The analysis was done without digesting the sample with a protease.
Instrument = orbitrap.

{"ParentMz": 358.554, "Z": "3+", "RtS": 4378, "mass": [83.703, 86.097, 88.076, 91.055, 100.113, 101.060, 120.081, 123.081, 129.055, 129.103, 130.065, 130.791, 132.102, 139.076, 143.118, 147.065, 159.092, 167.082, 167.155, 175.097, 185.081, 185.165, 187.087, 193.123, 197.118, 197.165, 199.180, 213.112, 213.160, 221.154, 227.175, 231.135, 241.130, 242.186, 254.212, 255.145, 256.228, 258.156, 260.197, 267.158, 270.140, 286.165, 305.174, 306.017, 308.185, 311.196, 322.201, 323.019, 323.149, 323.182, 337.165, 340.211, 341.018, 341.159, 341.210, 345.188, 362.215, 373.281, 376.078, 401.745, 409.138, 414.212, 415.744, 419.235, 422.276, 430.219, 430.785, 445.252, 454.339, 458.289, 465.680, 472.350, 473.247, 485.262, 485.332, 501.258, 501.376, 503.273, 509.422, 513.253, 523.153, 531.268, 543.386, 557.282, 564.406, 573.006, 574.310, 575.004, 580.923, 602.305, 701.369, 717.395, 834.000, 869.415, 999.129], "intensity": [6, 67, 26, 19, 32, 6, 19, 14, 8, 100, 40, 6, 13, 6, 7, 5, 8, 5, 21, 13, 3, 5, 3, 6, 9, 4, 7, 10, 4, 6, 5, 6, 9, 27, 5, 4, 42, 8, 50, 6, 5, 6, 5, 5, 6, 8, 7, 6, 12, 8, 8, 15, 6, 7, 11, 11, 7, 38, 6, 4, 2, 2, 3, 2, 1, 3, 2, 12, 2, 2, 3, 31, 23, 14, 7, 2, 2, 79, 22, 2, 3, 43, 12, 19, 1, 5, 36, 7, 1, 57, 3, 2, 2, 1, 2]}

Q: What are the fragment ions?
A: y1 132.102 | y2 260.197 | y3 373.281 | y4 472.350 | y5 543.386 | b2 258.156 | b3 345.188 | b4 531.268 | b5 602.305 | b6 701.369 | y2-18 242.186 | y4-18 454.339 | b2-17 241.130 | b4-18 513.253 | a4 503.273 | a5 574.310 | internal RSW 430.219 | internal RSWA 501.258 | L/I immonium 86.097 | W immonium 159.092

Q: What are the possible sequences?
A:
1. TRSWAVLKL (confidence 0.99)

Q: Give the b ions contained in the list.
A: b2, b3, b4, b5 and b6.

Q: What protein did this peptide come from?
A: Leucine-rich repeat-containing protein 59 (LRRC59, Q96AG4), residues 242 to 250.

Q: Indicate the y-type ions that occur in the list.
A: y1, y2, y3, y4 and y5.

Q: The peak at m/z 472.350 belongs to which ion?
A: The ion observed at m/z 472.350 is y4. It represents the last 4 residues (VLKL), charge 1+.